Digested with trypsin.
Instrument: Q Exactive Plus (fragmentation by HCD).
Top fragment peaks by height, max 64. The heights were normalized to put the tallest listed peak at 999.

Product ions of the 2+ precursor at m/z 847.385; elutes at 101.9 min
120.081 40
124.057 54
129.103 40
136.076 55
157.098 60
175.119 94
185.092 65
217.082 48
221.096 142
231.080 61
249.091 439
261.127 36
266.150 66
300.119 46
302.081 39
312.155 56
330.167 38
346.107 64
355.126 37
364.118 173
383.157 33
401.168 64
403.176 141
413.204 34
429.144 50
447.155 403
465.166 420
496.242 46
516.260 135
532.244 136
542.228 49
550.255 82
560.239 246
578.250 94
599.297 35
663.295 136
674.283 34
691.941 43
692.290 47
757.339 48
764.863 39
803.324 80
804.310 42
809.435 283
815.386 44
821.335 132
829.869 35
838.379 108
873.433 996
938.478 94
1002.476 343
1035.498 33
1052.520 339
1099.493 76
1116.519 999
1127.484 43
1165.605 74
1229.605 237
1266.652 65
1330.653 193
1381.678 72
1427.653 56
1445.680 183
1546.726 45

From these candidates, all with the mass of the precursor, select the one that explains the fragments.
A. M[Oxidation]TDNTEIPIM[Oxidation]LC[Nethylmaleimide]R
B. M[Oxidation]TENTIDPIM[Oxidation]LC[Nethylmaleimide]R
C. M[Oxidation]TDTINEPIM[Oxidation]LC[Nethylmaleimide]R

C fits best. How many b and y ions match? 11 for A, 9 for B and 17 for C.

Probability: 99%
Peak identities:
y1+	175.119
y2+	403.176
y3+	516.260
y4+	663.295
y6+	873.433
y7+	1002.476
y8+	1116.519
y9+	1229.605
y10+	1330.653
y11+	1445.680
y12+	1546.726
b2+	249.091
b3+	364.118
b4+	465.166
b5+	578.250
b6+	692.290
b7+	821.335
y4-CH4SO+	599.297
y6-CH4SO+	809.435
y7-CH4SO+	938.478
y8-CH4SO+	1052.520
y8-NH3+	1099.493
y8-NH3++	550.255
y9-CH4SO+	1165.605
y10-CH4SO+	1266.652
y11-CH4SO+	1381.678
y12-H2O++	764.863
b2-CH4SO+	185.092
b2-H2O+	231.080
b3-CH4SO+	300.119
b3-H2O+	346.107
b4-CH4SO+	401.168
b4-H2O+	447.155
b5-H2O+	560.239
b6-H2O+	674.283
b7-CH4SO+	757.339
b7-H2O+	803.324
b7-NH3+	804.310
a2+	221.096
p-CH4SO++	815.386
p-H2O++	838.379
int TD	217.082
int IM[Oxidation]	261.127
int DTI-H2O	312.155
int DTI	330.167